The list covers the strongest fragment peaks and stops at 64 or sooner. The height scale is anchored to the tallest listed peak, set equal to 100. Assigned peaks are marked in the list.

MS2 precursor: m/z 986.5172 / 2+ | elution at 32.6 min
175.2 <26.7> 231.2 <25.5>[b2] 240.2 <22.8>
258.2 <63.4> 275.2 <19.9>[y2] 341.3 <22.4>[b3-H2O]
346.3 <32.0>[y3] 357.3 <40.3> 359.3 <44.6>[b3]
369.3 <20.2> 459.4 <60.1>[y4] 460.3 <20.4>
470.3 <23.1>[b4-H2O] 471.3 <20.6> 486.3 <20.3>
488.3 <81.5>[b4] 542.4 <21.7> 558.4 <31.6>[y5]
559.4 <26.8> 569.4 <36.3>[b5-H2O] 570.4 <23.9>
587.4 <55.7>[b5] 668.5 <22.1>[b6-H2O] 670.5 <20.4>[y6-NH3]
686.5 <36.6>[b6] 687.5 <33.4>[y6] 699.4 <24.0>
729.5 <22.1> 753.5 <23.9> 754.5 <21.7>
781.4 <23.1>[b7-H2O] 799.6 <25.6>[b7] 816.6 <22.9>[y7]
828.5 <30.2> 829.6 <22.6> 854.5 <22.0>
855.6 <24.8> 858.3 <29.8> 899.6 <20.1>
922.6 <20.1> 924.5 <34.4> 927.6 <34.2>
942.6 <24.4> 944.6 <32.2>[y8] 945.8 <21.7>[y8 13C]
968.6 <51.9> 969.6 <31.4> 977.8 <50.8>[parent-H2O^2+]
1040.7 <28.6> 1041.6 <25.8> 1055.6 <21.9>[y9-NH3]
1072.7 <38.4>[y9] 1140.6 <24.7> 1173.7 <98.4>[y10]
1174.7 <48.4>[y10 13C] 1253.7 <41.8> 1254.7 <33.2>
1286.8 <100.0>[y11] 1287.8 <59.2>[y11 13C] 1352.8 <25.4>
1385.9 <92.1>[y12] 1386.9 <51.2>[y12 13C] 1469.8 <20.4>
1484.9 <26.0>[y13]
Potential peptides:
#1 TEQEVVLTQQEEVLAQK (prob. 0.99)
Modified residues: none
Molecular formula: C84H142N22O32
Error: +1.9 ppm
Intensity explained: 57%
Bond coverage: 14 of 16
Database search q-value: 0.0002
Order not fixed by the main ion series: T1-E2, Q16-K17

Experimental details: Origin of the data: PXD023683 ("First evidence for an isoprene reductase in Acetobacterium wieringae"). Sample conditions: organism: enrichment culture (Acetobacterium wieringae and Comamonas sp.); material: cells; medium: H2/bicarbonate minimal medium; treatment: no isoprene; time: 10 days. Proteins were cut into peptides with trypsin. For these measurements the instrument was Orbitrap Fusion Lumos and fragmentation was done by HCD. Fragment masses are of low resolution, good to about 0.5 m/z.